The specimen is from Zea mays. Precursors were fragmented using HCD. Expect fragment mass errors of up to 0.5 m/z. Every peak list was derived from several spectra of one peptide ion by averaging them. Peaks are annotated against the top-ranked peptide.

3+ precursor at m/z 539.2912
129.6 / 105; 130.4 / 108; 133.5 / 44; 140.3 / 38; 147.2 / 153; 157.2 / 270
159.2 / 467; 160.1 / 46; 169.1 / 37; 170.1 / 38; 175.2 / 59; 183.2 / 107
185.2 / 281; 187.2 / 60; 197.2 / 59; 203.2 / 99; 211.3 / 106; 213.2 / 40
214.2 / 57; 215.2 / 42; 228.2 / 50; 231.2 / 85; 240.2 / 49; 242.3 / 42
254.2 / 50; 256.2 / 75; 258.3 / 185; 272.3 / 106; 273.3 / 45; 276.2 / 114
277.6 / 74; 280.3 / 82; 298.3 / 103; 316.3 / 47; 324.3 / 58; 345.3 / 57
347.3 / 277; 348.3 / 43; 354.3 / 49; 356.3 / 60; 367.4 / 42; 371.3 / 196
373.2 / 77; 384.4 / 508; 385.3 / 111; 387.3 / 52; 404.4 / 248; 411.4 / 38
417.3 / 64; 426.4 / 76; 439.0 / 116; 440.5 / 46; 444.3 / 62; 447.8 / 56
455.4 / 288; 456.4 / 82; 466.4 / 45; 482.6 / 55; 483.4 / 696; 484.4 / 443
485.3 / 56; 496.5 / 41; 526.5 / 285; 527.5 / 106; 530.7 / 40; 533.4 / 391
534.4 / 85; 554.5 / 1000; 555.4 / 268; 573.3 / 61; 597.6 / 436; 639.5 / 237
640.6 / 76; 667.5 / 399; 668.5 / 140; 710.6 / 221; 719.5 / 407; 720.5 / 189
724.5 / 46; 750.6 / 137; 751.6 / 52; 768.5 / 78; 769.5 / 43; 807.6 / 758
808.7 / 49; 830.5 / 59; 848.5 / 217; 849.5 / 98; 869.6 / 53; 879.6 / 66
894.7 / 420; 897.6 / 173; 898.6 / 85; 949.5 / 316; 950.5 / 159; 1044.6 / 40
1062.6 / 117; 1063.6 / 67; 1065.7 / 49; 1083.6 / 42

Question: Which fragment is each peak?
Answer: 147.2: y1 +K, 276.2: y2 +E, 347.3: y3 +A, 719.5: y5 +WW, 848.5: y6 +E, 949.5: y7 +T, 1062.6: y8 +L, 256.2: b2 +RV, 384.4: b3 +Q, 483.4: b4 +V, 554.5: b5 +A, 667.5: b6 +L, 768.5: b7 +T, 897.6: b8 +E, 1083.6: b9 +W, 258.3: y2-H2O, 830.5: y6-H2O, 1044.6: y8-H2O, 750.6: b7-H2O, 879.6: b8-H2O, 1065.7: b9-H2O, 228.2: a2, 356.3: a3, 455.4: a4, 526.5: a5, 159.2: Imm-W, 385.3: b3 13C, 555.4: b5 13C, 668.5: b6 13C, 720.5: y5 13C, 769.5: b7 13C, 849.5: y6 13C, 898.6: b8 13C, 950.5: y7 13C, 1063.6: y8 13C

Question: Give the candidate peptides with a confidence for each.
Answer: RVQVALTEWWAEK - 0.99